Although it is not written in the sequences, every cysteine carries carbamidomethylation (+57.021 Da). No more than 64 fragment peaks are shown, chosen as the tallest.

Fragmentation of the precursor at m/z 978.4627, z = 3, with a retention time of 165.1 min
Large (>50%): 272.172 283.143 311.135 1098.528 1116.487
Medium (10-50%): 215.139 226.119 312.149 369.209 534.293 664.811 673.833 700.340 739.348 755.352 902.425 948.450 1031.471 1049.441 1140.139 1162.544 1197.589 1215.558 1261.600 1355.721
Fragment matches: 272.172 is y2, 902.425 is y8, 1049.441 is y9, 1162.544 is y10, 1261.600 is y11, 1031.471 is b9
Assignment: MDLTEQEALLEEAQAVLM[Oxidation]DSEEAVPR
Posterior probability: 0.60
Other contenders: something unlisted (prob. 0.40)
Neutral mass: 2932.366 Da

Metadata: The sample was taken from Cupriavidus metallidurans CH34. Protein digestion was performed with trypsin. Instrument: Orbitrap Exploris 480, HCD.